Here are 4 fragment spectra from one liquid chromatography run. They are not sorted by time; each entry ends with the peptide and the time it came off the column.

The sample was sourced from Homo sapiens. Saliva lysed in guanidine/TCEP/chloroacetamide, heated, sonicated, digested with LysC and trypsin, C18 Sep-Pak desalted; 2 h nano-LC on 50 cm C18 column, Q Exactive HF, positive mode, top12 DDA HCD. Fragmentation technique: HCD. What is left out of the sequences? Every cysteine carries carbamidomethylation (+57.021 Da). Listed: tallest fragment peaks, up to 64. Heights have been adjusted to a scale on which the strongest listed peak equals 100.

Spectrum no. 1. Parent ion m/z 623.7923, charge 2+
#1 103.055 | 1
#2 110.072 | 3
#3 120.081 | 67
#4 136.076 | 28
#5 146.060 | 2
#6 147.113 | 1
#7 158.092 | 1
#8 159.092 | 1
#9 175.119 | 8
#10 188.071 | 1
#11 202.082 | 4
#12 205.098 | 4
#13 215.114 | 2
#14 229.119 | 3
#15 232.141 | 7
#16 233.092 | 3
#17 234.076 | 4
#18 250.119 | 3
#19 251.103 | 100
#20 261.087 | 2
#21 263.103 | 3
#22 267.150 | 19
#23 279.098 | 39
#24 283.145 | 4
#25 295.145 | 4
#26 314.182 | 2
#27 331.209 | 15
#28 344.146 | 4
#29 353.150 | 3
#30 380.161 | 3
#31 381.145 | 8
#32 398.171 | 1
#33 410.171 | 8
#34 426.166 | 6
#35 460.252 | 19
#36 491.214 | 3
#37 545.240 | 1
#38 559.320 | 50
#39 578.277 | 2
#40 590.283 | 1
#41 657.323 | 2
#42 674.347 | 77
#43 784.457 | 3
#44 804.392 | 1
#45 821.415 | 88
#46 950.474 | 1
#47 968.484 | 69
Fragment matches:
175.12 y1
232.14 y2
331.21 y3
460.25 y4
559.32 y5
674.35 y6
821.42 y7
968.48 y8
279.10 b2
426.17 b3
158.09 y1-NH3
215.11 y2-NH3
314.18 y3-NH3
657.32 y6-NH3
804.39 y7-NH3
950.47 y8-H2O
261.09 b2-H2O
251.10 a2
398.17 a3
229.12 internal VE
263.10 internal FD
267.15 internal FF-CO
295.15 internal FF
344.15 internal DVE
410.17 internal FFD
491.21 internal FDVE
120.08 imm F
136.08 imm Y
Likeliest peptide: N(deam)YFFDVEVGR
Reliability: very high, 99%
tR = 135.8 min

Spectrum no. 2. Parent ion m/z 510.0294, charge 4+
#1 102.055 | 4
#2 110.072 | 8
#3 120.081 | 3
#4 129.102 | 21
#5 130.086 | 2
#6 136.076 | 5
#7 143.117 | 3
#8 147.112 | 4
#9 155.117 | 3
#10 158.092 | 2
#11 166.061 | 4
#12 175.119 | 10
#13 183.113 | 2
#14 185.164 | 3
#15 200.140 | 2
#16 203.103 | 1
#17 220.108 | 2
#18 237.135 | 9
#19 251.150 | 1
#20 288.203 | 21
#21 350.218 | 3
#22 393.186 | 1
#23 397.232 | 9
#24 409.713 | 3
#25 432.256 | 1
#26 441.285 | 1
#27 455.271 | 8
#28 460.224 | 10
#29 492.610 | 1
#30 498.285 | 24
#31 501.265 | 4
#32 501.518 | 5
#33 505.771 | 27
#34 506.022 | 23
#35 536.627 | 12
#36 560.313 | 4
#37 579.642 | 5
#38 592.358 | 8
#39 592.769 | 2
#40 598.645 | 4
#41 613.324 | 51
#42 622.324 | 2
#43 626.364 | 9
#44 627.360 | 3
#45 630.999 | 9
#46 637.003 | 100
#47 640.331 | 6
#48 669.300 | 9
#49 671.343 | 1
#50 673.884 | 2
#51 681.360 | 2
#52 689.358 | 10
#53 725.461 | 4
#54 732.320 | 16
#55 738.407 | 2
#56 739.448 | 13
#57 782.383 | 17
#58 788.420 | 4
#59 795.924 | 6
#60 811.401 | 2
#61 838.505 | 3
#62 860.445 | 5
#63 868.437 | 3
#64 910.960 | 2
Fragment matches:
175.12 y1
288.20 y2
725.46 y6
441.29 y7(2+)
455.27 y10(3+)
498.29 y11(3+)
536.63 y12(3+)
579.64 y13(3+)
613.32 y14(3+)
637.00 y15(3+)
200.14 b2
158.09 y1-NH3
592.36 y9-NH3(2+)
673.88 y10-NH3(2+)
738.41 y11-NH3(2+)
795.92 y12-NH3(2+)
860.45 y13-NH3(2+)
183.11 b2-NH3
505.77 precursor-NH3(4+)
102.06 imm E
136.08 imm Y
506.02 precursor-NH3(4+)+i
Likeliest peptide: KATEDEYYRRPLQVLR
Reliability: very high, 99%
tR = 76.9 min

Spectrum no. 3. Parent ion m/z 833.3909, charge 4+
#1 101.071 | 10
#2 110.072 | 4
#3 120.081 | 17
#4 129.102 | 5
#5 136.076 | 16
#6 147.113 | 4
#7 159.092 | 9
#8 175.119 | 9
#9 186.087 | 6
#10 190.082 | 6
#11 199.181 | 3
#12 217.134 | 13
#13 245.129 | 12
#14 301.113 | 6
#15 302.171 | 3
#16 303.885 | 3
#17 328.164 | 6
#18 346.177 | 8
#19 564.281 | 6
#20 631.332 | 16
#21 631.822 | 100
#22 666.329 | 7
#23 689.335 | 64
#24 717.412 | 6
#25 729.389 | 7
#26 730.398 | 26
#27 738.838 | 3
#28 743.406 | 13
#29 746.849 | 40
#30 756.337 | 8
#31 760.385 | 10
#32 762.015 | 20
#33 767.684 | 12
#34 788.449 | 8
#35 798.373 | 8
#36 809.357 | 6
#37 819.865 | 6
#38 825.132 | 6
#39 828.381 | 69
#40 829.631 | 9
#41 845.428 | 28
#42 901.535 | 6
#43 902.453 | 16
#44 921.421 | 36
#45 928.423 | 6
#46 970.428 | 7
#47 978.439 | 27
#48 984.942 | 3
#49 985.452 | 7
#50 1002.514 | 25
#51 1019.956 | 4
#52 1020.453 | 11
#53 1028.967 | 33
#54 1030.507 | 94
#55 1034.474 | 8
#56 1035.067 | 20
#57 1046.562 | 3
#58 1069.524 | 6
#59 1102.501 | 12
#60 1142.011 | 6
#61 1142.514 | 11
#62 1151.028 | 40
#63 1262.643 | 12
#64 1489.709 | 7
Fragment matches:
175.12 y1
1262.64 y12
631.82 y12(2+)
689.34 y13(2+)
746.85 y14(2+)
828.38 y15(2+)
921.42 y16(2+)
978.44 y17(2+)
1028.97 y18(2+)
1102.50 y19(2+)
1151.03 y20(2+)
767.68 y20(3+)
631.33 b5
730.40 b6
845.43 b7
902.45 b8
1030.51 b9
564.28 b10(2+)
1489.71 b13
760.39 y7-NH3
819.87 y15-NH3(2+)
1019.96 y18-H2O(2+)
1020.45 y18-NH3(2+)
1142.01 y20-H2O(2+)
1142.51 y20-NH3(2+)
1002.51 a9
186.09 internal GQ
217.13 internal PF-CO
245.13 internal PF
301.11 internal DGQ
328.16 internal PFT-H2O
346.18 internal PFT
809.36 internal PFTNWY
101.07 imm Q
120.08 imm F
136.08 imm Y
159.09 imm W
Likeliest peptide: NFRNVVDGQPFTNWYDN(deam)GSNQVAFGRGNR
Reliability: very high, 98%
tR = 126.7 min

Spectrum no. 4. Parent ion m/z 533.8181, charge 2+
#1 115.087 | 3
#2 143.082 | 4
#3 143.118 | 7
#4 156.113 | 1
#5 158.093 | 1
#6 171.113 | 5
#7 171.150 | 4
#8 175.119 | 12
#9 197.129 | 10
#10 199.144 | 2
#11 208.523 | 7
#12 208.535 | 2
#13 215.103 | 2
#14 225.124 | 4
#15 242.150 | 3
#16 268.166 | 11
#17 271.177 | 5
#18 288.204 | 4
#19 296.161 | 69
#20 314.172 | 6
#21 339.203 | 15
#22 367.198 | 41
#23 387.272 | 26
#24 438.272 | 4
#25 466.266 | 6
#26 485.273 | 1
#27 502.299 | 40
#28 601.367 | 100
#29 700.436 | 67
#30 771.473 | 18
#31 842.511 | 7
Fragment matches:
175.12 y1
288.20 y2
387.27 y3
502.30 y4
601.37 y5
700.44 y6
771.47 y7
842.51 y8
225.12 b2
296.16 b3
367.20 b4
466.27 b5
158.09 y1-NH3
271.18 y2-NH3
485.27 y4-NH3
197.13 a2
268.17 a3
339.20 a4
438.27 a5
115.09 internal AA-CO
143.08 internal AA
143.12 internal AV-CO
171.11 internal AV
171.15 internal VV-CO
199.14 internal VV
215.10 internal VD
242.15 internal AAV
314.17 internal VVD
Likeliest peptide: (pyro)-QIAAVVDVIR
Reliability: very high, 99%
tR = 143.1 min